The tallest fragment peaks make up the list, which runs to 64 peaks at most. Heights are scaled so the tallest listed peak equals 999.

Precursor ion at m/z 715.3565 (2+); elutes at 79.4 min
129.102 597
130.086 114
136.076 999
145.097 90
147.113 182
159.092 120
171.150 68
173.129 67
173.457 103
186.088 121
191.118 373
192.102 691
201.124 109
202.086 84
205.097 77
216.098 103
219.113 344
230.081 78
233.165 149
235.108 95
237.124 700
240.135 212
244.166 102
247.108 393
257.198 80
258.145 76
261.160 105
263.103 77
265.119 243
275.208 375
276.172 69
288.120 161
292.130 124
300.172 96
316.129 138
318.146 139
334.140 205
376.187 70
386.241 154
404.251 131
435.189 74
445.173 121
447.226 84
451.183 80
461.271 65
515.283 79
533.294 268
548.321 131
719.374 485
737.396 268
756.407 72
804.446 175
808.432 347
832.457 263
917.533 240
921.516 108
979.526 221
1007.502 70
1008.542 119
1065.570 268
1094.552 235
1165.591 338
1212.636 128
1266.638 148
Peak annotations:
y1 +K 147.11
y2 +K 275.21
y3 +E 404.25
y4 +E 533.29
y5 +W 719.37
y6 +L 832.46
y7 +F 979.53
y8 +D 1094.55
y9 +A 1165.59
y10 +T 1266.64
b2 +YT 265.12
b4 +AD 451.18
y1-H2O 129.10
y1-NH3 130.09
y2-H2O 257.20
y3-H2O 386.24
y4-H2O 515.28
b2-H2O 247.11
b3-H2O 318.15
a2 237.12
internal FL-CO 233.17
internal DF-CO 235.11
internal EK-H2O 240.14
internal EK 258.15
internal FL 261.16
internal DF 263.10
internal TAD 288.12
internal LW 300.17
internal WE 316.13
internal ADF 334.14
internal DFL 376.19
internal TADF 435.19
internal WEE 445.17
internal ADFL 447.23
imm Y 136.08
imm W 159.09
Peptide candidates:
#1 YTADFLWEEKK: 99%
Molecular formula: C68H96N14O20; Calculated monoisotopic mass: 1428.6925 Da; Error: +4.1 ppm; Explained intensity: 64%; Bond coverage: 10 of 10; Protein: Fructose-bisphosphate aldolase class 1 (fda, Q8RGH3); Observed mass: 1428.698 Da; Stretches of unproven order: none

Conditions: Sample organism: Fusobacterium nucleatum subsp. nucleatum ATCC 23726. Experimental condition: strain: ATCC 23726; material: cells; genome: NZ_CP028109.1. The digest was prepared with trypsin. Spectra from Orbitrap Fusion, fragmentation method HCD.